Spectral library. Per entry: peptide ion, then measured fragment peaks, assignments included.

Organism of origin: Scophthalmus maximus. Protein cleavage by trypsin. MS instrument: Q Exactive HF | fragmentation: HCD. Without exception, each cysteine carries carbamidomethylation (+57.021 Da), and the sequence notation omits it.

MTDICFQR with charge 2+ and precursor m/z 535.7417
110.07 20
120.08 47 imm F
129.10 39
130.09 11
131.08 15
136.08 36
147.11 20
155.08 13
157.13 11
159.09 10
160.08 50
175.12 30 y1
185.16 15
201.12 19
205.10 42 a2
207.11 21
226.12 13
233.10 21 b2
237.12 11
261.16 22
313.15 11
323.14 25
330.11 11 b3-H2O
341.14 15
348.12 21 b3
421.19 31
442.21 12
450.25 19 y3
470.21 11
487.78 11
584.25 82
610.28 73 y4
647.33 12
675.38 12
684.38 15
723.36 51 y5
731.32 48
818.35 23
838.39 100 y6
939.44 68 y7
Confidence: 99%

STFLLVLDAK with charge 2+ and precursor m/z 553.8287
116.07 14
120.08 60 imm F
129.10 18 y1-H2O
130.09 15 y1-NH3
143.08 9
147.11 30 y1
157.10 40
159.09 28
161.09 16 a2
173.13 7
185.09 29
189.09 14 b2
201.12 7 y2-NH3
218.15 13 y2
233.17 15
261.16 9
282.11 11
300.12 28
318.14 24 b3-H2O
333.19 25
336.15 8 b3
420.22 29
421.23 8
446.26 11 y4
480.26 17
533.31 11
545.33 19 y5
595.28 31
620.34 28
658.42 42 y6
710.41 9
771.50 27 y7
795.40 11
806.42 29
834.45 8
918.57 23 y8
921.45 46
925.45 9
990.47 9
1008.48 100
Confidence: 99%

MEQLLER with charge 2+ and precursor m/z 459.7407
110.07 28
120.08 100
129.10 51
130.09 18
136.08 19
147.11 40
157.13 24
173.13 82
175.12 48 y1
187.14 20
188.07 23
201.12 22
219.12 21
233.10 50 a2
233.16 81
261.09 24 b2
304.16 21 y2
320.69 18 y5-H2O^2
368.19 64
417.25 28 y3
480.74 36
530.33 47 y4
557.78 19
573.27 19
593.29 38
595.30 21
638.31 22
641.36 26 y5-NH3
646.38 18
657.29 76
658.40 92 y5
673.37 26
694.37 24
704.38 34
735.37 28
740.36 42
787.43 67 y6
804.36 86
805.40 43
823.41 28
Confidence: 99%